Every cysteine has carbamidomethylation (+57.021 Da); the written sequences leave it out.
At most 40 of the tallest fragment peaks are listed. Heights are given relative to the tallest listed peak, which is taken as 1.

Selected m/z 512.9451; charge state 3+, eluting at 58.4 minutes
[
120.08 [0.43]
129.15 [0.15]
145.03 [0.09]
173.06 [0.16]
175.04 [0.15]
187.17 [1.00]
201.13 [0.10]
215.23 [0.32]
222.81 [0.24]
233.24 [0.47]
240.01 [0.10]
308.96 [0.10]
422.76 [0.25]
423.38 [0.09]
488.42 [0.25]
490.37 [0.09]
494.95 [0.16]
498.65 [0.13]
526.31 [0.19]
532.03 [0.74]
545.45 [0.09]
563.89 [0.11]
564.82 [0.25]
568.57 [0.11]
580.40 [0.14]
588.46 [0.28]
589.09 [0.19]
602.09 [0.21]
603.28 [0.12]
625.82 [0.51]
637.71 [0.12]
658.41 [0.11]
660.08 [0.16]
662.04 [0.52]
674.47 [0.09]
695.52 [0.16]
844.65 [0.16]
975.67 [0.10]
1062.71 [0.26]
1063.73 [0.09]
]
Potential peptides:
* TLFISMGEINKGAR | 99%
PTMs: none
Molecular formula: C67H113N19O20S
Theoretical neutral mass: 1535.8130 Da
Intensity explained: 54%
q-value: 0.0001
Neutral mass: 1535.813 Da
Residues whose order the peaks leave open: T1-L2, G7-E8, N10-A13
Assignments: imm F (120.08); y1 (175.04); a2 (187.17); b2 (215.23); y8++ (422.76); y9++ (488.42); y10++ (532.03); y5 (545.45); y11++ (588.46); b12-H2O++ (637.71); y6 (658.41); y12++ (662.04); y8 (844.65); y9 (975.67); y10 (1062.71); y10 M+1 (1063.73)

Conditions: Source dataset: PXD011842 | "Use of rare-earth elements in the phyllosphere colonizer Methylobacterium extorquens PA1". Organism(s): Methylorubrum extorquens PA1. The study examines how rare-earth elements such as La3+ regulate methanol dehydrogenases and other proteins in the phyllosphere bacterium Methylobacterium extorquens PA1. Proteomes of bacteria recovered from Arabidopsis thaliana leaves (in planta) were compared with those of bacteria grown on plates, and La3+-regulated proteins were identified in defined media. Recorded for this sample: strain: PA1; material: bacterial cells. The peptides result from digestion with trypsin. Note that the data were acquired on Orbitrap Fusion with HCD fragmentation. Fragment m/z values are accurate only to about 0.5.